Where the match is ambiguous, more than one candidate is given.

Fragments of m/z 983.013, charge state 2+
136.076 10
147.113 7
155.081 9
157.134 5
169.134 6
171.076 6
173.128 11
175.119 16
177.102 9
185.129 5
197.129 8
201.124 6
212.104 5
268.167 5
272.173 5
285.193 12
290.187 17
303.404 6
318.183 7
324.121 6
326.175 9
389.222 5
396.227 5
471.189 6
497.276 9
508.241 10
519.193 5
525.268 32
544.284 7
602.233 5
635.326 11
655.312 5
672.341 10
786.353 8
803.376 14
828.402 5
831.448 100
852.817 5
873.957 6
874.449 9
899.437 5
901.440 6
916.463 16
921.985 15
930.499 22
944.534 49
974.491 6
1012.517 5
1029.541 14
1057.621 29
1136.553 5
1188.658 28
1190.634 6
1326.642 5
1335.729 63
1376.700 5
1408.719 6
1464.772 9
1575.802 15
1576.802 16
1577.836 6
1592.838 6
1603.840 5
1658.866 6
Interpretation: (cam)-LAMQEFMILPVGAANFR
How sure: 0.35
Not ruled out: LAM(cam)QEFMILPVGAANFR, probability 0.35
Too few site-determining ions to place the modification firmly.
Assignments under the best match:
internal-PV-CO 169.134
y1 175.119
internal-PV 197.129
internal-PVGAA 396.227
y6 635.326
y8 831.448
y9 944.534
p-NH3 2+ 974.491
y10 1057.621
y11 1188.658
y12 1335.729
y13 1464.772
y14-NH3 1575.802
y14-NH3 13C 1576.802
y14 1592.838

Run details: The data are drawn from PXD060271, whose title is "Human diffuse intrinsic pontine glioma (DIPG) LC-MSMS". Source species: Homo sapiens. Protease for the digest: trypsin. Instrument: Q Exactive HF (fragmentation by HCD).